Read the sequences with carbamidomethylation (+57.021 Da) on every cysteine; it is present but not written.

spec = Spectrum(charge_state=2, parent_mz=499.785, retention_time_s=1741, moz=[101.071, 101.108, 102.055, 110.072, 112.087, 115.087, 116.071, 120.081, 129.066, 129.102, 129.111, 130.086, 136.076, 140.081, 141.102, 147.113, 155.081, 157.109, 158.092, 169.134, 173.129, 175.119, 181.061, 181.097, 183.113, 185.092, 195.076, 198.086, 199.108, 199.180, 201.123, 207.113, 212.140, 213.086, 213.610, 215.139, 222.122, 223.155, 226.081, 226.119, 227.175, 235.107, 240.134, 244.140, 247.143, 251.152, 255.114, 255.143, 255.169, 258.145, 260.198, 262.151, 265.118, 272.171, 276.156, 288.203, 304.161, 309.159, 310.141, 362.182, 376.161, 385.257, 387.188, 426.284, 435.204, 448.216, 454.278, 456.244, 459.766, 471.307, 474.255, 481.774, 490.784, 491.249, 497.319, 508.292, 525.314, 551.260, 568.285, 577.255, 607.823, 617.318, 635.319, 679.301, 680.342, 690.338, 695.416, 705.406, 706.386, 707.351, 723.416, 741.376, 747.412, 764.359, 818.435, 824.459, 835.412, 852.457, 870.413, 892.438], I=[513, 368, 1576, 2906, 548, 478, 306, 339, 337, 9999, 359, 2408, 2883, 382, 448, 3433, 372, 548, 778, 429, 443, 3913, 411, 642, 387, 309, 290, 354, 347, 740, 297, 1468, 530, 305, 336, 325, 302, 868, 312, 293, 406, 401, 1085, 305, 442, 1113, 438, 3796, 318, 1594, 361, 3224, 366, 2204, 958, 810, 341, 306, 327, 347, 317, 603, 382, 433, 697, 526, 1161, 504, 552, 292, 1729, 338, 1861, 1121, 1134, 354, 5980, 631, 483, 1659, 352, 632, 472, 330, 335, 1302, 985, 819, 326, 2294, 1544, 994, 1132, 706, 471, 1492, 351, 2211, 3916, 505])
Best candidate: RSPLAPTEK (0.99)
Modifications: none
Chemical formula: C43H75N13O14
Monoisotopic mass: 997.5556 Da
Share of listed intensity explained: 40%
Bond coverage: 5 of 8
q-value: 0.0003
Organism: Mus musculus
Order not shown by the fragments: R1-S2, P3-L4, P6-T7
Peaks accounted for: 101.108 = K immonium; 102.055 = E immonium; 112.087 = R-NH3 immonium; 129.102 = y1-H2O; 130.086 = y1-NH3; 147.113 = y1; 244.140 = b2; 258.145 = y2-H2O; 276.156 = y2; 426.284 = a4; 454.278 = b4; 456.244 = y4-H2O; 474.255 = y4; 490.784 = parent-H2O(2+); 497.319 = a5; 508.292 = b5-NH3; 525.314 = b5; 695.416 = a7; 705.406 = b7-H2O; 706.386 = b7-NH3; 723.416 = b7; 824.459 = y8-H2O; 852.457 = b8

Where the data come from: Organism of origin: Mus musculus. The sample: genotype: wild type; material: intestine; extract: integral membrane fraction (carbonate-extracted); time: adult. Enzymatic digestion was performed using trypsin.